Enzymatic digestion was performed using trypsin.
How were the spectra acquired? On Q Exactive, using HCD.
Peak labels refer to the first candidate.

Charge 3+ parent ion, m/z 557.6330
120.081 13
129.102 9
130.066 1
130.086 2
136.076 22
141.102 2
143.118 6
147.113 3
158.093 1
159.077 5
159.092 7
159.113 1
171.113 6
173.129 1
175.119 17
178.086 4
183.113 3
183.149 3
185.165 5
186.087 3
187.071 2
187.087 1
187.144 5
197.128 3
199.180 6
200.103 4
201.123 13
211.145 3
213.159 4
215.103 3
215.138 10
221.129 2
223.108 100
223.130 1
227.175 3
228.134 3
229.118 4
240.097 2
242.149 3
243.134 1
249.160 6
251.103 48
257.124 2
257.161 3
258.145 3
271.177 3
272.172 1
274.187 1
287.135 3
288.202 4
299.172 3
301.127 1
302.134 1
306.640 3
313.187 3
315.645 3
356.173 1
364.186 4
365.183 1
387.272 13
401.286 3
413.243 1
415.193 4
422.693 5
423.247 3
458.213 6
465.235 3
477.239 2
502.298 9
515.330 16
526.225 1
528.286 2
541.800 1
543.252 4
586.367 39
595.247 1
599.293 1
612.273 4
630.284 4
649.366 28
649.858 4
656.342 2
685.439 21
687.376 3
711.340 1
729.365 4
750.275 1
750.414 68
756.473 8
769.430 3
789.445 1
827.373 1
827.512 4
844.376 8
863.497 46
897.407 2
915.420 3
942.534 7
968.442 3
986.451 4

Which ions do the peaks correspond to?
y_1 +R 175.119
y_2 +L 288.202
y_3 +I 401.286
y_4 +N 515.330
y_5 +A 586.367
y_6 +V 685.439
y_7 +A 756.473
y_8 +A 827.512
y_9 +D 942.534
b_2 +TG 159.077
b_3 +Q 287.135
b_4 +Q 415.193
b_5 +Q 543.252
b_6 +S 630.284
b_8 +VD 844.376
b_9 +A 915.420
b_10 +A 986.451
y_1-NH3 158.093
y_2-NH3 271.177
b_5-NH3 526.225
b_6-H2O 612.273
b_7-H2O 711.340
b_9-H2O 897.407
b_10-H2O 968.442
int(AAV) 242.149
int(ANI) 299.172
int(SVD) 302.134
int(AAVA) 313.187

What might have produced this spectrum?
TGQQQSVDAAVANILR
Confidence in the match: high, 99%

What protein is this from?
Arsenite methyltransferase (NEMVEDRAFT_v1g98842, A7RZM6), residues 294 to 309.

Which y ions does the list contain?
y1, y2, y3, y4, y5, y6, y7, y8 and y9.

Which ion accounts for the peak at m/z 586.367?
m/z 586.367 is assigned as y_5, that is, the last 5 residues (ANILR), charge 1+.

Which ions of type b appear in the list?
b2, b3, b4, b5, b6, b8, b9 and b10.